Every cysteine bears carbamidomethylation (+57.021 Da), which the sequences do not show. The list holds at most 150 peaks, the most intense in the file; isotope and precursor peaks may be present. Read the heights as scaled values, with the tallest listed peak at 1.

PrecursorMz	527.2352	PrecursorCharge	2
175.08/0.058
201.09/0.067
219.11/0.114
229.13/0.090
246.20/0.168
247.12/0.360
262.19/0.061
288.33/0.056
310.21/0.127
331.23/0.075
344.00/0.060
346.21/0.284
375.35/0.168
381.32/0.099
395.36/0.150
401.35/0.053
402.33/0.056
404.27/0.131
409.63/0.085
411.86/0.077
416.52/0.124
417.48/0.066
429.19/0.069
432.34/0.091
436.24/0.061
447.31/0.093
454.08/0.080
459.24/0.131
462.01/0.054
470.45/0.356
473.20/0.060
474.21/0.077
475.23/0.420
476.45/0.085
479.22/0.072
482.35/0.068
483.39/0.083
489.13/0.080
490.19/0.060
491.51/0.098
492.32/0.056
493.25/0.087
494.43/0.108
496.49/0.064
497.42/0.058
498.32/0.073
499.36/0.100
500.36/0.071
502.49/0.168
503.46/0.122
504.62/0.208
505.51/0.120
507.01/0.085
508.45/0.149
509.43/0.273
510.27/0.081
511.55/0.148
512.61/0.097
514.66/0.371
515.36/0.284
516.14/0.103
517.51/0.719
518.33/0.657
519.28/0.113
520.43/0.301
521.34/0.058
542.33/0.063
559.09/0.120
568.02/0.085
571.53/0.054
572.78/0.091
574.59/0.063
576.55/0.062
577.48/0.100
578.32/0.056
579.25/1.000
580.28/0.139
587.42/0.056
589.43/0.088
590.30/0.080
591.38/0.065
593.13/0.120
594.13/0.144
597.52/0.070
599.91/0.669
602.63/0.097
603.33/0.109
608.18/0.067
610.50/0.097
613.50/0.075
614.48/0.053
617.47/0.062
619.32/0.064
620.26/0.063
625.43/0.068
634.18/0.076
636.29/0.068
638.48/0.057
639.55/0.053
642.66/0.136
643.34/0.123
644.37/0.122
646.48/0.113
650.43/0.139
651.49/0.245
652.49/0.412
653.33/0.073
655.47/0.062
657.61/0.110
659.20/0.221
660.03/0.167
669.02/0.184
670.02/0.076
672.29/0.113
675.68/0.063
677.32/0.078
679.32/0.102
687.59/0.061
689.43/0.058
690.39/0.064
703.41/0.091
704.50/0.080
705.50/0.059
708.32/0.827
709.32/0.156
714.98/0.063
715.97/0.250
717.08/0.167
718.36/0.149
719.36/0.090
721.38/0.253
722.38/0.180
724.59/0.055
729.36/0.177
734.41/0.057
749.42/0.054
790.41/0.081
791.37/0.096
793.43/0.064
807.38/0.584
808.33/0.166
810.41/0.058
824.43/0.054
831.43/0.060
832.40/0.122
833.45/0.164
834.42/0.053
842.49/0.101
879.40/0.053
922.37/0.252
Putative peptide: MDVEGFEAR - 0.99
Elemental formula: C44H68N12O16S
Mass error: -3.6 ppm
Share of listed intensity explained: 24%
Backbone bonds with an ion: 7 of 8
Neutral mass: 1052.456 Da
Order not fixed by the main ion series: G5-F6
Explained peaks: y(1) (175.08) | a(2) (219.11) | y(2)-NH3 or b(2)-H2O (229.13) | y(2) (246.20) | b(2) (247.12) | b(3) (346.21) | y(3) (375.35) | b(4) (475.23) | y(5) (579.25) | y(5) isotope (580.28) | b(6) (679.32) | y(6)-H2O (690.39) | y(6) (708.32) | y(6) isotope (709.32) | y(7)-NH3 or b(7)-H2O (790.41) | y(7) (807.38) | b(8) (879.40) | y(8) (922.37)

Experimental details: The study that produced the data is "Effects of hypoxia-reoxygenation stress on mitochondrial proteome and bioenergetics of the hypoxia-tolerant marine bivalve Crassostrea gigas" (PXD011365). Species of origin: Magallana gigas. The sample: material: gill mitochondria; extract: phosphoprotein-enriched mitochondrial proteins. Proteins were cut into peptides with trypsin. Fragments were measured at unit resolution, so match them within 0.5 m/z.